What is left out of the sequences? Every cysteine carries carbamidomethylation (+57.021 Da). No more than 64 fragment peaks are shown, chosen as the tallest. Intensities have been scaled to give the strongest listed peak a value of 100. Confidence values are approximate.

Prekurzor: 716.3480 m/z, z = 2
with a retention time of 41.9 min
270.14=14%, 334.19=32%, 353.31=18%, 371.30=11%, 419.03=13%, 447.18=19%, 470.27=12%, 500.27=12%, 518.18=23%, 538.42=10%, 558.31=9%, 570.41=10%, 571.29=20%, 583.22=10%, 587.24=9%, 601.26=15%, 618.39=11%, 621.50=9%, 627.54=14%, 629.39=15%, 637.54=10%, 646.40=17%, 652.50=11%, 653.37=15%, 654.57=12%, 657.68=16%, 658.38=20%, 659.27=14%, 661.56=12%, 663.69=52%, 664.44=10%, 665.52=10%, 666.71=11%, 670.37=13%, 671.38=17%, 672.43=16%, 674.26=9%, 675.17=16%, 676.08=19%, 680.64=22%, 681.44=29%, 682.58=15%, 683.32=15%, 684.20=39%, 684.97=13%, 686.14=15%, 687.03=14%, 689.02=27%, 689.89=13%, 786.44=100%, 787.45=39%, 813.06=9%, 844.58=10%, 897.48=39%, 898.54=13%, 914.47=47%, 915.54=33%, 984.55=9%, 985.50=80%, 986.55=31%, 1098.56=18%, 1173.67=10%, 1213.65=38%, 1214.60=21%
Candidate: AM[+15.9949]DLAQAGSTVESK[+8.0142] (99%)
Calculated monoisotopic mass: 1430.6803 Da; Error: +0.8 ppm; Matched intensity: 49%; Bonds covered: 9 of 13; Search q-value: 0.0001; Order not fixed by the main ion series: A1-M2, A7-G8, E12-K14
Ion assignments: 786.44 -> y8, 985.50 -> y10, 914.47 -> y9, 787.45 -> y8+i, 897.48 -> y9-NH3, 1213.65 -> y12, 915.54 -> y9+i, 334.19 -> b3, 986.55 -> y10+i, 518.18 -> b5, 1214.60 -> y12+i, 658.38 -> y6, 571.29 -> y5, 447.18 -> b4, 1098.56 -> y11, 646.40 -> b6, 898.54 -> y9-NH3+i, 470.27 -> y4, 500.27 -> b5-H2O, 371.30 -> y3, 618.39 -> a6

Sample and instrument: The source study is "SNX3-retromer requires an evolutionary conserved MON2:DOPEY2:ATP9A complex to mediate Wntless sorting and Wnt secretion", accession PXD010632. This one is from Homo sapiens. Conditions of this sample: strain: RPE-1; material: cell lysate; extract: GFP nanotrap immunoprecipitation; silac channels: GFP (light), GFP-SNX3 (medium), GFP-SNX12 (heavy). Digestion enzyme: trypsin. Precursors were fragmented using CID; instrument: LTQ Orbitrap Velos. Low-resolution MS/MS; allow 0.5 m/z on fragment masses.